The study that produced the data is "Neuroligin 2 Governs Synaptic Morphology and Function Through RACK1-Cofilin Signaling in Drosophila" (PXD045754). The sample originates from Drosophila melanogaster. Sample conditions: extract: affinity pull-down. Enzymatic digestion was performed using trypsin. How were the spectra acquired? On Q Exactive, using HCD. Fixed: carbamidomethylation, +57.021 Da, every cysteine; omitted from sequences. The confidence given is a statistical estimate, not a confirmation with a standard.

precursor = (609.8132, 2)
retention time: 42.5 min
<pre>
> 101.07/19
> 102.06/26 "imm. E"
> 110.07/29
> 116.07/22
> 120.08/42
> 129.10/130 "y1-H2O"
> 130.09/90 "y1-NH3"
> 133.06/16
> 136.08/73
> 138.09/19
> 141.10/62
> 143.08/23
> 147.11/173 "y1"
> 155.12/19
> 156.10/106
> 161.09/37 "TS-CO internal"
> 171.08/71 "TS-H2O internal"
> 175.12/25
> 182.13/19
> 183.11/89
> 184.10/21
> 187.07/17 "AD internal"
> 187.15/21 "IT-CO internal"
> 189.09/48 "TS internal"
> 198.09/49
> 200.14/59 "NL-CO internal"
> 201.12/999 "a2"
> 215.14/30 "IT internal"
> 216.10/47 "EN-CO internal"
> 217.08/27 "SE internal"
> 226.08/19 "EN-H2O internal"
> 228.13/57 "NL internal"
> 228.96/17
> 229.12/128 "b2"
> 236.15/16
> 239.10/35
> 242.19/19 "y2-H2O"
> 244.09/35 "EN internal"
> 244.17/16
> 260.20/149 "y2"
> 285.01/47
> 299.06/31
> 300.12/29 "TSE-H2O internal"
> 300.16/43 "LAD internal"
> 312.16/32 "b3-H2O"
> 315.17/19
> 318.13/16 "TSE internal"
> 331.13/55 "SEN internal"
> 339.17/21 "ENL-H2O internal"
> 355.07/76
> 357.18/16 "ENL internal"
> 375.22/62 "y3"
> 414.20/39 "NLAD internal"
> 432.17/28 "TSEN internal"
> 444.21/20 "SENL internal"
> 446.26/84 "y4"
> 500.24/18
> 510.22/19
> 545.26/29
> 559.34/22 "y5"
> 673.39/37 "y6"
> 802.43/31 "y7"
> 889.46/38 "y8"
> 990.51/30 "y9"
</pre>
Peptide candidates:
1) DITSENLADIK: almost certain, 99%
Mods: none | Calculated mass: 1217.6139 Da | Precursor error: -1.7 ppm | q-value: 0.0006 | Protein match: E3 ubiquitin-protein ligase ariadne-1 (ari-1, Q94981) | Location: 459-469 | Organism: Drosophila melanogaster | Neutral mass: 1217.612 Da | Order not shown by the fragments: D1-I2